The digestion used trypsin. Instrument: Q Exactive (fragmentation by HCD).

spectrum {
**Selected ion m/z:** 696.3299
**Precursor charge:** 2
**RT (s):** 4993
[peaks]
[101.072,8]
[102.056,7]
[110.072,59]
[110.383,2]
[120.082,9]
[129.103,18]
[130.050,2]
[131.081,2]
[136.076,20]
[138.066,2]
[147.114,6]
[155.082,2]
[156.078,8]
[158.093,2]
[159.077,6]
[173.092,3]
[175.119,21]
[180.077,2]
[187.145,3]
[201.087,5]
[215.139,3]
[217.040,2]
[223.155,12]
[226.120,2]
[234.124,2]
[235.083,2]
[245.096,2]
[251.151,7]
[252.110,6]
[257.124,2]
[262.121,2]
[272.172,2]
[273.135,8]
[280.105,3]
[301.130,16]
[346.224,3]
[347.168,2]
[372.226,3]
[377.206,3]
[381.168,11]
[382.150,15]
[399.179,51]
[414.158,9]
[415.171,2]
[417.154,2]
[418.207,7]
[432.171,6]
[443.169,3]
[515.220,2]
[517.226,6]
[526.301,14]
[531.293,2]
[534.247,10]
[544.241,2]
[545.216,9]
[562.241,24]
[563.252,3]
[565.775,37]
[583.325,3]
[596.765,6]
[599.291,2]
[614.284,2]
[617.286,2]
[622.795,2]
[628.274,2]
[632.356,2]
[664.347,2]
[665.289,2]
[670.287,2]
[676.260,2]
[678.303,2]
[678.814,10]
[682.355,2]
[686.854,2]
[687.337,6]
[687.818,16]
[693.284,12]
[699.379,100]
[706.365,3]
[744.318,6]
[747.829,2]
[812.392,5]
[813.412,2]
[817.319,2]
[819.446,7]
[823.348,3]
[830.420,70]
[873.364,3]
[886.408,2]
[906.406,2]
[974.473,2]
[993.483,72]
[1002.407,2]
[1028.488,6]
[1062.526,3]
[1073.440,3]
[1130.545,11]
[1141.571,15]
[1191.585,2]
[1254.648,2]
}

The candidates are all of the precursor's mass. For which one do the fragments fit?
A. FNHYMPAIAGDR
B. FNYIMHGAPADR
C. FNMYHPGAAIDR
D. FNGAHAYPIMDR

A, namely FNHYMPAIAGDR.

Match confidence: near certain
Interpreted peaks: 175.119 is y1 | 347.168 is y3 | 418.207 is y4 | 531.293 is y5 | 699.379 is y7 | 830.420 is y8 | 993.483 is y9 | 1130.545 is y10 | 565.775 is y10²⁺ | 622.795 is y11²⁺ | 262.121 is b2 | 399.179 is b3 | 562.241 is b4 | 693.284 is b5 | 158.093 is y1-NH3 | 682.355 is y7-NH3 | 614.284 is y11-NH3²⁺ | 245.096 is b2-NH3 | 381.168 is b3-H2O | 382.150 is b3-NH3 | 545.216 is b4-NH3 | 676.260 is b5-NH3 | 234.124 is a2 | 534.247 is a4 | 665.289 is a5 | 687.818 is p-NH3²⁺ | 252.110 is internal-NH | 273.135 is internal-HY-CO | 301.130 is internal-HY | 415.171 is internal-NHY | 432.171 is internal-HYM | 110.072 is imm H | 120.082 is imm F | 136.076 is imm Y